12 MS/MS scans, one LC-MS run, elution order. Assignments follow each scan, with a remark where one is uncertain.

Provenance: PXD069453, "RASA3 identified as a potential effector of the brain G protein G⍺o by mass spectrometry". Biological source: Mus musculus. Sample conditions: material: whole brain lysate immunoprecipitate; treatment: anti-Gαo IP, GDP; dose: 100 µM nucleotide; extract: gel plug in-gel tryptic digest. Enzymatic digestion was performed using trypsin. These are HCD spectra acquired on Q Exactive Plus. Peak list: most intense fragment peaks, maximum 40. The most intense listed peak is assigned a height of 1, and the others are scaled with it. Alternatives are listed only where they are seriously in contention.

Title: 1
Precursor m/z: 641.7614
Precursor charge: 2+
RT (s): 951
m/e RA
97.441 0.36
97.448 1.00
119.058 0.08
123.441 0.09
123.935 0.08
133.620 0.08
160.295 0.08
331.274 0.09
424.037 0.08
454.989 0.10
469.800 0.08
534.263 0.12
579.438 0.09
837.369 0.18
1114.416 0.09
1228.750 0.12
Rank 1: SGDGESSEGGSSAR (0.60); alternatively anything else (0.40)
Fragment assignments: 534.263 = y6, 837.369 = y9 +SSE

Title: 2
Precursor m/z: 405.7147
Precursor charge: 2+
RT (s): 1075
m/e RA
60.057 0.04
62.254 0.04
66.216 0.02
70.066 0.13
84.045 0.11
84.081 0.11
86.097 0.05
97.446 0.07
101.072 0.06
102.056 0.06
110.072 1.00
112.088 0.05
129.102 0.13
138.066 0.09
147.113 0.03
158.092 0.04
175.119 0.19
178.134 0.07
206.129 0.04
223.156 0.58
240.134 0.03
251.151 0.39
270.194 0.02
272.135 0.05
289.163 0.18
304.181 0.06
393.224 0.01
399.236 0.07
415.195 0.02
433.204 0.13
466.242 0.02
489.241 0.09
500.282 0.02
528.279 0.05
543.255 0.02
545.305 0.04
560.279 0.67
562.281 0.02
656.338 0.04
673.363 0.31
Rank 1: HLAAENR (0.99)
Fragment assignments: 175.119 = y1 +R, 289.163 = y2 +N, 489.241 = y4 +AE, 560.279 = y5 +A, 673.363 = y6 +L, 251.151 = b2 +HL, 393.224 = b4 +AA, 158.092 = y1-NH3, 272.135 = y2-NH3, 543.255 = y5-NH3, 656.338 = y6-NH3, 304.181 = b3-H2O, 223.156 = a2, 84.045 = Imm-E-H2O, 86.097 = Imm-L/I, 102.056 = Imm-E, 110.072 = Imm-H, 112.088 = Imm-R-NH3

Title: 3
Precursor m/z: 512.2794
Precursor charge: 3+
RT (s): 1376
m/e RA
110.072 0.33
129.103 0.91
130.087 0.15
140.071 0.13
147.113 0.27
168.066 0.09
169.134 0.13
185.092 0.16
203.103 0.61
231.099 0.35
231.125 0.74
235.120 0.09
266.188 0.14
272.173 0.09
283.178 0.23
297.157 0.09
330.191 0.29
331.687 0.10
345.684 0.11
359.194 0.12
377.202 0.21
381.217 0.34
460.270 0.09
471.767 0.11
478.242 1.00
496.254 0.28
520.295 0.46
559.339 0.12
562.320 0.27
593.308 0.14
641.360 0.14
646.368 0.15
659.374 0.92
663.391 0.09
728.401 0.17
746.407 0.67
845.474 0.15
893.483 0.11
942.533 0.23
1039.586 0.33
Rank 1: TEKHPPVSPGKTEK (0.99)
Fragment assignments: 147.113 = y1 +K, 377.202 = y3 +TE, 562.320 = y5 +GK, 659.374 = y6 +P, 330.191 = y6 2+, 746.407 = y7 +S, 845.474 = y8 +V, 942.533 = y9 +P, 471.767 = y9 2+, 1039.586 = y10 +P, 520.295 = y10 2+, 231.099 = b2 +TE, 359.194 = b3 +K, 496.254 = b4 +H, 593.308 = b5 +P, 297.157 = b5 2+, 345.684 = b6 2+ +P, 129.103 = y1-H2O, 130.087 = y1-NH3, 641.360 = y6-H2O, 728.401 = y7-H2O, 478.242 = b4-H2O, 203.103 = a2, 185.092 = internal SP, 235.120 = internal HP, 283.178 = internal PGK, 381.217 = internal PPVS, 460.270 = internal KHPP, 110.072 = Imm-H

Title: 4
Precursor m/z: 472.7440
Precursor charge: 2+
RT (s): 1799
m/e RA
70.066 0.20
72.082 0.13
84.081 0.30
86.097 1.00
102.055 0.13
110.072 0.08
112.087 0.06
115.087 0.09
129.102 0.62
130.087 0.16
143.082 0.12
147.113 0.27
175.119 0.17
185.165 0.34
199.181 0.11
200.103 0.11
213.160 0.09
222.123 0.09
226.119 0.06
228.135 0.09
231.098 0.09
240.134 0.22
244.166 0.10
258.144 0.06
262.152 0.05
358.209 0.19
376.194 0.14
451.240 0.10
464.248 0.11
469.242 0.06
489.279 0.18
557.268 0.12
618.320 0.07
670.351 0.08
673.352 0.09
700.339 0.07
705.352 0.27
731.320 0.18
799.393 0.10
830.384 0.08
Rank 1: [Gln->pyro-Glu]-QKSELNSR (0.99)
Fragment assignments: 175.119 = y1 +R, 262.152 = y2 +S, 376.194 = y3 +N, 489.279 = y4 +L, 618.320 = y5 +E, 705.352 = y6 +S, 240.134 = b2 +[Gln->pyro-Glu]-QK, 222.123 = b2-H2O, 84.081 = Imm-K-NH3, 86.097 = Imm-L/I, 102.055 = Imm-E, 112.087 = Imm-R-NH3

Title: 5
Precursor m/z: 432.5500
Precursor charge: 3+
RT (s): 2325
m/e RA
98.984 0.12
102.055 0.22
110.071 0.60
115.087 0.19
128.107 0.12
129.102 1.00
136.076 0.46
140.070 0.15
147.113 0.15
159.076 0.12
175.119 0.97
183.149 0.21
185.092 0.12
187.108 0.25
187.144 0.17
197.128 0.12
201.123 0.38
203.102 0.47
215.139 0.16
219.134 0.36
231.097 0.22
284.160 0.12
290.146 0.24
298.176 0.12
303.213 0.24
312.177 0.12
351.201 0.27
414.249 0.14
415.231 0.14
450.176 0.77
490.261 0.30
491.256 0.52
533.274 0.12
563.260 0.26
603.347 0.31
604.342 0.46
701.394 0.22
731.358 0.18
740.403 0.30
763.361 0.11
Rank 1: TETSHHLSLDR (0.99)
Fragment assignments: 175.119 = y1 +R, 290.146 = y2 +D, 490.261 = y4 +SL, 603.347 = y5 +L, 740.403 = y6 +H, 533.274 = y9 2+ +TSH, 231.097 = b2 +TE, 203.102 = a2, 102.055 = Imm-E, 110.071 = Imm-H

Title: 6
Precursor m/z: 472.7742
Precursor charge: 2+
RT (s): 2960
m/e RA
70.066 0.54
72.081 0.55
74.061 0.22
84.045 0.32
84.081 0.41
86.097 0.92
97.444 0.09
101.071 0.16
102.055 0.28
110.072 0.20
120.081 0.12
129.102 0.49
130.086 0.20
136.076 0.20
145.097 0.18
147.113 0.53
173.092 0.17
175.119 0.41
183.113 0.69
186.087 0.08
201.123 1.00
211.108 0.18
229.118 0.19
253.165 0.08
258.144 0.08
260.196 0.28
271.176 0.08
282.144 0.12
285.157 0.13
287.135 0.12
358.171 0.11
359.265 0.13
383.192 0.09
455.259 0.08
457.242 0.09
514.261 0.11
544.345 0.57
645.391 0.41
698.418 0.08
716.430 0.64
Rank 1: EVATGQVLK (0.99)
Fragment assignments: 147.113 = y1 +K, 260.196 = y2 +L, 359.265 = y3 +V, 544.345 = y5 +GQ, 645.391 = y6 +T, 716.430 = y7 +A, 229.118 = b2 +EV, 129.102 = y1-H2O, 130.086 = y1-NH3, 698.418 = y7-H2O, 211.108 = b2-H2O, 282.144 = b3-H2O, 383.192 = b4-H2O, 102.055 = a1, 201.123 = a2, 145.097 = internal AT-CO, 173.092 = internal AT, 186.087 = internal GQ, 285.157 = internal GQV, 287.135 = internal TGQ, 358.171 = internal ATGQ, 72.081 = Imm-V, 74.061 = Imm-T, 84.045 = Imm-E-H2O, 84.081 = Imm-K-NH3, 86.097 = Imm-L/I, 101.071 = Imm-Q

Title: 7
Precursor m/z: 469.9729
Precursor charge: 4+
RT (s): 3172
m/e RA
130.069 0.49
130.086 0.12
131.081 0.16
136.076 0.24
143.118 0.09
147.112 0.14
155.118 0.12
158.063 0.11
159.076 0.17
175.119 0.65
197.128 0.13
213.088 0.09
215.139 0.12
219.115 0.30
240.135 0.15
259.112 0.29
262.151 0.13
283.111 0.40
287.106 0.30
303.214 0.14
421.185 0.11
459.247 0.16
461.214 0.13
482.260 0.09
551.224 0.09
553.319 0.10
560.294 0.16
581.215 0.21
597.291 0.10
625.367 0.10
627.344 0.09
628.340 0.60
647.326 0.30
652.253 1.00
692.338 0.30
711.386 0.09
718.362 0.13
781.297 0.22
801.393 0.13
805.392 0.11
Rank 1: EKEIDEQEASASTFHR (0.90)
Fragment assignments: 175.119 = y1 +R, 459.247 = y3 +FH, 560.294 = y4 +T, 647.326 = y5 +S, 718.362 = y6 +A, 805.392 = y7 +S, 240.135 = b2-H2O, 482.260 = b4-H2O, 597.291 = b5-H2O

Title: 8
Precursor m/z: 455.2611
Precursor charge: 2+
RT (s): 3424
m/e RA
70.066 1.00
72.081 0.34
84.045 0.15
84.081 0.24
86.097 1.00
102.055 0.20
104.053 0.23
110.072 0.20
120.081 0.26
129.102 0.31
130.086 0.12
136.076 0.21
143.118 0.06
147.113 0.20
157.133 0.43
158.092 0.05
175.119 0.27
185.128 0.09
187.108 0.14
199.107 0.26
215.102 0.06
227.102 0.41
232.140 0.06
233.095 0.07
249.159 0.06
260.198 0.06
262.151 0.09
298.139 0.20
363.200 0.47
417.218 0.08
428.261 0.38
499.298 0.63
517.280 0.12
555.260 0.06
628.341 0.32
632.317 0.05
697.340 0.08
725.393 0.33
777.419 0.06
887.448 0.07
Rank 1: AIPEAPVGR (0.99)
Fragment assignments: 175.119 = y1 +R, 232.140 = y2 +G, 428.261 = y4 +PV, 499.298 = y5 +A, 628.341 = y6 +E, 725.393 = y7 +P, 363.200 = y7 2+, 185.128 = b2 +AI, 158.092 = y1-NH3, 157.133 = a2, 199.107 = internal PE-CO, 227.102 = internal PE, 298.139 = internal PEA, 70.066 = Imm-P, 72.081 = Imm-V, 84.045 = Imm-E-H2O, 86.097 = Imm-L/I, 102.055 = Imm-E

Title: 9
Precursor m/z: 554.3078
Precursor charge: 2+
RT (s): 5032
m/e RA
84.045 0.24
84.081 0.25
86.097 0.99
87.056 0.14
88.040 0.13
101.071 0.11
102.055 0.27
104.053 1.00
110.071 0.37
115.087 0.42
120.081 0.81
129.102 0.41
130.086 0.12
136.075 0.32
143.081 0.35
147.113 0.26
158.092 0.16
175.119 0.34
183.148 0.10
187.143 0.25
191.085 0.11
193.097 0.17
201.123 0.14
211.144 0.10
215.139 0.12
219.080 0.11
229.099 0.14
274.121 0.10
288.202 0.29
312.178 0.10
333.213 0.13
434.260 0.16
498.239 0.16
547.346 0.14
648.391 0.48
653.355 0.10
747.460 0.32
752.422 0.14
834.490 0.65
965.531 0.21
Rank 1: AAMSVTLTSVK (0.99)
Fragment assignments: 147.113 = y1 +K, 333.213 = y3 +SV, 434.260 = y4 +T, 547.346 = y5 +L, 648.391 = y6 +T, 747.460 = y7 +V, 834.490 = y8 +S, 965.531 = y9 +M, 143.081 = b2 +AA, 274.121 = b3 +M, 129.102 = y1-H2O, 130.086 = y1-NH3, 115.087 = a2, 187.143 = internal TL-CO, 191.085 = internal MS-CO, 201.123 = internal VT, 215.139 = internal TL, 219.080 = internal MS, 84.081 = Imm-K-NH3, 86.097 = Imm-L/I, 104.053 = Imm-M

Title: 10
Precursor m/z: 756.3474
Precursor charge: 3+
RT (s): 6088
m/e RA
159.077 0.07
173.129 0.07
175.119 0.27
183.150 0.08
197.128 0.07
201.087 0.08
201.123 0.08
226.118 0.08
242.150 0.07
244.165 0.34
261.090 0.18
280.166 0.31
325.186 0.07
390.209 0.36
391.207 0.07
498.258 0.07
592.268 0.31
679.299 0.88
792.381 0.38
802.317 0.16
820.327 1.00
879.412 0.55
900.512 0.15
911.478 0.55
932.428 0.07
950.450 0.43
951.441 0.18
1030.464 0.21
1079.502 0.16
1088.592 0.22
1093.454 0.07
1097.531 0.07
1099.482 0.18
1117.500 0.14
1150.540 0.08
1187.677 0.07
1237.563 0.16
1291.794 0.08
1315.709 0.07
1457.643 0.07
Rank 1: HSFMSTEPLSAEASLSSDSQR (0.99)
Fragment assignments: 175.119 = y1 +R, 390.209 = y3 +SQ, 592.268 = y5 +SD, 679.299 = y6 +S, 792.381 = y7 +L, 879.412 = y8 +S, 950.450 = y9 +A, 1079.502 = y10 +E, 1150.540 = y11 +A, 1237.563 = y12 +S, 820.327 = b7, 1030.464 = b9 +PL, 1117.500 = b10 +S, 802.317 = b7-H2O, 1099.482 = b10-H2O, 1457.643 = b14-H2O, 159.077 = internal SA, 173.129 = internal LS-CO, 201.087 = internal AE, 201.123 = internal LS, 498.258 = internal PLSAE

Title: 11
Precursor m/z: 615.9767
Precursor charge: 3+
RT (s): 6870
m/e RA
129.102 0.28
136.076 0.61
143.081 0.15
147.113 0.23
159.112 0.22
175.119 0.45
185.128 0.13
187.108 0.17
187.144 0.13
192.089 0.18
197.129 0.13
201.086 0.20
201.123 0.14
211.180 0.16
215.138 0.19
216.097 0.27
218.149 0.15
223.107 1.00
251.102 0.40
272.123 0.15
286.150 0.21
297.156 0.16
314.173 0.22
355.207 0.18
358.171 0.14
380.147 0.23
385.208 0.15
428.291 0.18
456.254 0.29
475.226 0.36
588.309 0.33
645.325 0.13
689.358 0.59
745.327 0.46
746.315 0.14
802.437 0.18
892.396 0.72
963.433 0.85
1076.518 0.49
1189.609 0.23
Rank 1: VSQAAAELLAFC[Carbamidomethyl]ETHAK (0.99)
Fragment assignments: 147.113 = y1 +K, 218.149 = y2 +A, 355.207 = y3 +H, 456.254 = y4 +T, 745.327 = y6 +C[Carbamidomethyl]E, 892.396 = y7 +F, 963.433 = y8 +A, 1076.518 = y9 +L, 1189.609 = y10 +L, 187.108 = b2 +VS, 129.102 = y1-H2O, 201.123 = y2-NH3, 297.156 = b3-H2O, 159.112 = a2, 272.123 = internal AAE, 314.173 = internal AEL, 358.171 = internal SQAA, 385.208 = internal AAEL

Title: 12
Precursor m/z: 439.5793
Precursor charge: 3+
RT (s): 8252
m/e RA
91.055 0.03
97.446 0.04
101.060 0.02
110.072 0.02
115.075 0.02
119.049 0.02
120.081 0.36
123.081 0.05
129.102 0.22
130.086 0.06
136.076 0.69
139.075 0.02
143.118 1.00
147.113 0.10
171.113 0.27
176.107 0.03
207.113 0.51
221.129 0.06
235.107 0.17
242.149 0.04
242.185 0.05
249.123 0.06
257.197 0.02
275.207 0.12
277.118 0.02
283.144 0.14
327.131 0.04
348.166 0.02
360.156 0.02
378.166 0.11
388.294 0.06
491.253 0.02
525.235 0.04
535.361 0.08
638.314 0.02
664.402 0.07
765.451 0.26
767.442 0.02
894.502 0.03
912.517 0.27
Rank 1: GLAYFTEFLKK (0.99)
Fragment assignments: 147.113 = y1 +K, 275.207 = y2 +K, 388.294 = y3 +L, 535.361 = y4 +F, 664.402 = y5 +E, 765.451 = y6 +T, 912.517 = y7 +F, 171.113 = b2 +GL, 242.149 = b3 +A, 129.102 = y1-H2O, 130.086 = y1-NH3, 257.197 = y2-H2O, 894.502 = y7-H2O, 143.118 = a2, 207.113 = internal AY-CO, 221.129 = internal FT-CO, 235.107 = internal AY, 242.185 = internal LK, 249.123 = internal FT, 277.118 = internal EF, 360.156 = internal FTE-H2O, 378.166 = internal FTE, 491.253 = internal TEFL, 525.235 = internal FTEF, 120.081 = Imm-F, 136.076 = Imm-Y